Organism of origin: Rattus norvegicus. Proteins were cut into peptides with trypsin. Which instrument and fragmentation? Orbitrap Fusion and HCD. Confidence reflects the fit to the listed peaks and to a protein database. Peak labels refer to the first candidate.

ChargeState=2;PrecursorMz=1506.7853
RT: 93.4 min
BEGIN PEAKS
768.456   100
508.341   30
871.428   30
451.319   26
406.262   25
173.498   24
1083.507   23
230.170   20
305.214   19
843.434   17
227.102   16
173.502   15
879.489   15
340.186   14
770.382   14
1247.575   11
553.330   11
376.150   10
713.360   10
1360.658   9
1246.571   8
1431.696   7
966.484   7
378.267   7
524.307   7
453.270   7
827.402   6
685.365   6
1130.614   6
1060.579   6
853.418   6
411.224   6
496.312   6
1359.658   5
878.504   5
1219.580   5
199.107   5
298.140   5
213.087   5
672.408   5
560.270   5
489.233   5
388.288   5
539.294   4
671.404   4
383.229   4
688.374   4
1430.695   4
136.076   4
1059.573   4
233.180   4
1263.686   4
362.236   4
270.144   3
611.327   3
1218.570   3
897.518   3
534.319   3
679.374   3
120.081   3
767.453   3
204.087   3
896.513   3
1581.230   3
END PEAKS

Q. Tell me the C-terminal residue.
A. K = lysine.

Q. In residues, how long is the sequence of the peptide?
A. Peptide length = 21 residues.

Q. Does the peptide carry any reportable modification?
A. Yep: a TMTpro tag on the N-terminus, carbamidomethylation on C3 and a TMTpro tag on K21.

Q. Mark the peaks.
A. 120.08 imm(F), 136.08 imm(Y), 199.11 int(TP), 213.09 int(PD), 227.10 int(PE), 298.14 int(APE), 305.21 intact tag, 340.19 int(PEI), 376.15 int(PDY), 378.27 a(1), 406.26 b(1), 411.22 int(IAPE), 451.32 y(1), 453.27 int(PEII), 489.23 int(PDYI), 508.34 y(2), 524.31 int(PEIIA), 553.33 b(2), 560.27 int(PDYIA), 671.40 y(3), 685.37 a(3), 713.36 b(3), 768.46 y(4), 770.38 b(4), 843.43 a(5), 853.42 b(5)-H2O, 871.43 b(5), 879.49 y(5)-NH3, 896.51 y(5), 897.52 y(5) isotope, 1059.57 y(6), 1083.51 b(7), 1130.61 y(7), 1218.57 a(8), 1246.57 b(8), 1247.58 b(8) isotope, 1359.66 b(9), 1430.70 b(10)

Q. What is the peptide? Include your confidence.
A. (tmtpro)-TFC(cam)GTPDYIAPEIIAYQPYGK(tmtpro) (confidence 0.99)

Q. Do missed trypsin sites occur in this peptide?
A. Missed cleavages: none.

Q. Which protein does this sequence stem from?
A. Protein kinase C alpha type (Prkca, P05696), residues 497 to 517; the same sequence is also encoded elsewhere (other genes: 3).

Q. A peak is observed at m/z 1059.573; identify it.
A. m/z 1059.573 is identified as y(6), representing the last 6 residues (YQPYGK), charge 1+.

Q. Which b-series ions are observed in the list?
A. b1, b2, b3, b4, b5, b7, b8, b9 and b10.